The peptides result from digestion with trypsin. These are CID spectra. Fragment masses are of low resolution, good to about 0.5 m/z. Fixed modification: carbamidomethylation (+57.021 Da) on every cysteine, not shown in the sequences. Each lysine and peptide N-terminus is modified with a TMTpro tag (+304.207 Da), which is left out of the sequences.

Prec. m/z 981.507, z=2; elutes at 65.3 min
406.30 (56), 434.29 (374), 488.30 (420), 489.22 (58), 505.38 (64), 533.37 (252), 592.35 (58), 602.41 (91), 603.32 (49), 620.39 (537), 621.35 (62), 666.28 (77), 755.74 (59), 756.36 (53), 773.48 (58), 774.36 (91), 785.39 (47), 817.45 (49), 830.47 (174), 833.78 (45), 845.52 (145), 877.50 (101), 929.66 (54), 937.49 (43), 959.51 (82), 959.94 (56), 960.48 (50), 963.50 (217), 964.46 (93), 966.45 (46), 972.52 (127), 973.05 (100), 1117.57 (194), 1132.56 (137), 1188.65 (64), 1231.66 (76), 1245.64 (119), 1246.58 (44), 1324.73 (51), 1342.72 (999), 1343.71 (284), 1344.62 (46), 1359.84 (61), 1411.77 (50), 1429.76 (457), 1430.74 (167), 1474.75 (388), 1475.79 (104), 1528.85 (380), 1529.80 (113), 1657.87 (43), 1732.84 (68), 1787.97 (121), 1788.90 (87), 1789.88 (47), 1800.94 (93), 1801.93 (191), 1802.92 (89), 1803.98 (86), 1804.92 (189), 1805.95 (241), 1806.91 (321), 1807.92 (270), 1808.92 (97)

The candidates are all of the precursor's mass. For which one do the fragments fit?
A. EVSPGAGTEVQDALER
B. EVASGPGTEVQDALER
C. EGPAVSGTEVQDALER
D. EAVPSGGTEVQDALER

Answer: A, EVSPGAGTEVQDALER.

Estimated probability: 99%
What each peak is: 1342.72 (y13); 620.39 (b3); 1429.76 (y14); 488.30 (y4); 1474.75 (b12); 1528.85 (y15); 434.29 (b1); 1343.71 (y13 iso1); 533.37 (b2); 1117.57 (y10); 830.47 (y7); 1430.74 (y14 iso1); 845.52 (b6); 1132.56 (b9); 972.52 (precursor-18(2+)); 1787.97 (b15); 1245.64 (y12); 1529.80 (y15 iso1); 1475.79 (b12 iso1); 602.41 (b3-18); 774.36 (b5); 1788.90 (b15 iso1); 959.51 (y8); 1231.66 (b10); 1188.65 (y11); 505.38 (a2); 621.35 (b3 iso1); 1359.84 (b11); 489.22 (y4 iso1); 592.35 (a3); 406.30 (a1); 1324.73 (y13-18); 1411.77 (y14-18); 817.45 (a6); 1246.58 (y12 iso1)